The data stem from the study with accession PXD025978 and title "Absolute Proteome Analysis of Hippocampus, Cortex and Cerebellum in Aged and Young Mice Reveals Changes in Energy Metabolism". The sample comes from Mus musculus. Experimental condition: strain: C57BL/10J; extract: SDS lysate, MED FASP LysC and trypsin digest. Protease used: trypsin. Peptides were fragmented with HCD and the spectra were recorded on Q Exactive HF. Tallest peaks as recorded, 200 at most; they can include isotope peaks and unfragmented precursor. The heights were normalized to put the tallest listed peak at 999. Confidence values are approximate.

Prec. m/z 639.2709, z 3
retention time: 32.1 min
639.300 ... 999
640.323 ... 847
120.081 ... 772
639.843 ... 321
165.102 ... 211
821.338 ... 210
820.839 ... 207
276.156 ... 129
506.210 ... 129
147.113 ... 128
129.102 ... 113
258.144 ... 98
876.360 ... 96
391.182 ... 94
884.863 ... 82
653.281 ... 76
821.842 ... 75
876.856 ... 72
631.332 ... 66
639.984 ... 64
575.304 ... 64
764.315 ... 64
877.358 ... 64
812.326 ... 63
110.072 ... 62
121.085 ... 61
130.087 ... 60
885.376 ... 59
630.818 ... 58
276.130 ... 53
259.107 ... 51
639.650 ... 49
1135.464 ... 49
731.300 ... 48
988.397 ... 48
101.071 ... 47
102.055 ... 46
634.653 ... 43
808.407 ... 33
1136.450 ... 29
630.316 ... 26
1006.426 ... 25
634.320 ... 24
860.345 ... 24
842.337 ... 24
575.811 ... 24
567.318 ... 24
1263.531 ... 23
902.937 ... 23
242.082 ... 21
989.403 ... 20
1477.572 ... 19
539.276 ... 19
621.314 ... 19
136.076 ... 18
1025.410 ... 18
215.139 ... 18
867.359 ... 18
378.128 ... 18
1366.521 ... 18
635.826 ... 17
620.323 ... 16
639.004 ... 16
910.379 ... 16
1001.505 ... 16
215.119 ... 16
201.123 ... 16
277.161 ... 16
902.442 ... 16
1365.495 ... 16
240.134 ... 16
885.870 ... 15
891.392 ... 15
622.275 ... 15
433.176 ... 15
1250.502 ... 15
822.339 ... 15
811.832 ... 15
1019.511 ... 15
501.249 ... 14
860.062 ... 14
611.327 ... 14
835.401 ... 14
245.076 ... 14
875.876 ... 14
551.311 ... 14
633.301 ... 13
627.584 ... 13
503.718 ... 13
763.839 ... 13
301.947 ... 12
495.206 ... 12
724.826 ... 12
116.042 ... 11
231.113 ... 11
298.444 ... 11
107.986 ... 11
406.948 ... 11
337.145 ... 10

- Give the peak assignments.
  m/z 101.071: immonium Q
m/z 102.055: immonium E
m/z 120.081: immonium F
m/z 121.085: immonium F 13C
m/z 129.102: y1-H2O
m/z 130.087: y1-NH3
m/z 147.113: y1
m/z 245.076: ED internal
m/z 258.144: y2-H2O
m/z 259.107: b2-NH3
m/z 276.130: b2
m/z 276.156: y2
m/z 277.161: y2 13C
m/z 378.128: FN[+0.9840]D internal
m/z 391.182: y3
m/z 495.206: b8-NH3^2
m/z 503.718: b8^2
m/z 506.210: y4
m/z 653.281: y5
m/z 764.315: y6-NH3
m/z 811.832: b13-H2O^2
m/z 812.326: b13-NH3^2
m/z 820.839: b13^2
m/z 821.338: b13^2 13C
m/z 821.842: b13^2 13C2
m/z 822.339: b13^2 13C3
m/z 875.876: y14-H2O^2
m/z 876.360: b14-H2O^2
m/z 876.856: b14-H2O^2 13C
m/z 877.358: b14-H2O^2 13C2
m/z 884.863: y14^2
m/z 891.392: b7
m/z 910.379: y7
m/z 988.397: b8-H2O
m/z 989.403: b8-H2O 13C
m/z 1006.426: b8
m/z 1025.410: y8
m/z 1135.464: b9
m/z 1136.450: y9-H2O
m/z 1263.531: b10

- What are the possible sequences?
  FQNDRTEDEQFN[+0.9840]DEK
Probability: 0.99

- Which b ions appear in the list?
  b2, b7, b8, b9, b10 and b13.

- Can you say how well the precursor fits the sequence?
  Calculated m/z 639.2695 implies an error of +2.1 ppm.